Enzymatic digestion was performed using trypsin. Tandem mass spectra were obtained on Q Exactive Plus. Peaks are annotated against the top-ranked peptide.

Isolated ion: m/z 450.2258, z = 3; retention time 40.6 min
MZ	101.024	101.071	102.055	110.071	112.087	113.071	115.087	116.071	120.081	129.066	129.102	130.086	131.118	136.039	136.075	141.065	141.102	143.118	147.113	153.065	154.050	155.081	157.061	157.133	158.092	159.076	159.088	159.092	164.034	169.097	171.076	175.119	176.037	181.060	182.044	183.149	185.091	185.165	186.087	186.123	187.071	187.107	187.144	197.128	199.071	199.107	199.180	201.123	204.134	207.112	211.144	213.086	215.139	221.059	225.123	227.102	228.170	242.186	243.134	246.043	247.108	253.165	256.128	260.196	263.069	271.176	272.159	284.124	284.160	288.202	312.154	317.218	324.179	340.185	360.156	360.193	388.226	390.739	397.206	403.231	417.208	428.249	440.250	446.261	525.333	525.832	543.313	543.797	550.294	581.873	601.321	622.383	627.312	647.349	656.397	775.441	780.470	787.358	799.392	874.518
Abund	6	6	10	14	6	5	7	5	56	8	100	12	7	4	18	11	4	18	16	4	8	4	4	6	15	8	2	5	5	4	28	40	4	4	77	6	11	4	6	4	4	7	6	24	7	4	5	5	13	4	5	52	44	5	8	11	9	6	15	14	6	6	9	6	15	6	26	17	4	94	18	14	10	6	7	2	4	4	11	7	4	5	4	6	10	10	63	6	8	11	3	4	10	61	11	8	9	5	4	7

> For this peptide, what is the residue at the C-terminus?
That is arginine (R).

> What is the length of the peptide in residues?
11 residues.

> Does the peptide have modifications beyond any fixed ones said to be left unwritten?
Yes, oxidation on M2.

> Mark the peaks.
288.202 (y2), 647.349 (y5), 120.081 (imm(F)), 175.119 (y1), 312.154 (int. PDV), 263.069 (b2), 158.092 (y1-17), 324.179 (y5(2+)), 775.441 (y6), 550.294 (y4), 199.071 (b2-64), 874.518 (y7), 360.156 (int. PFD), 403.231 (y3), 543.797 (y9(2+)), 271.176 (y2-17), 112.087 (imm(R-17)), 388.226 (y6(2+)), 440.250 (int. PDVK)

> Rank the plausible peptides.
DM[+15.9949]PDVKPFDLR, confident